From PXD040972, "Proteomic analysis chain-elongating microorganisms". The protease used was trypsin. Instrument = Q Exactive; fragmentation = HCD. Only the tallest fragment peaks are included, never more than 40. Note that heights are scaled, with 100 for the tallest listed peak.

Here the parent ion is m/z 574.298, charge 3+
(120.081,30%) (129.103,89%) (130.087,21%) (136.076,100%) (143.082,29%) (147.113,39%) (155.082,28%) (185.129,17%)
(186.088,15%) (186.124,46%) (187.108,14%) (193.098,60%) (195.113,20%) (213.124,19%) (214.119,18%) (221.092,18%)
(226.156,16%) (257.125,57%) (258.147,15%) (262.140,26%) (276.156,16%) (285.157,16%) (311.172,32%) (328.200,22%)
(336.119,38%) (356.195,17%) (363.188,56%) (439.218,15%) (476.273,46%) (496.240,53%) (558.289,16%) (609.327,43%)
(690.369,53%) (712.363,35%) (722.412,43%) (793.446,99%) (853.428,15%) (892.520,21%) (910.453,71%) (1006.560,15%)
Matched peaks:
147.113 y1 +K
262.140 y2 +D
363.188 y3 +T
476.273 y4 +L
690.369 y6 +DV
853.428 y7 +Y
910.453 y8 +G
558.289 b5
712.363 b7 +PG
129.103 y1-H2O
130.087 y1-NH3
214.119 internal GVG
311.172 internal PGVG
336.119 internal GYD
136.076 imm(Y)
Likeliest peptide: VKNSEPGVGYDVLTDK
Confidence: near certain, 99%
Modified residues: none
Elemental formula: C75H121N19O27
Share of listed intensity explained: 47%
Backbone bonds with an ion: 9 of 15
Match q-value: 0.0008
Neutral mass: 1719.872 Da
Likely also present: AANVALIGYEK [z=2] - b2 143.082, b3 257.125, y2 276.156, b4 356.195, y3 439.218, y4 496.240, y5 609.327, y6 722.412, y7 793.446, y8 892.520, y9 1006.560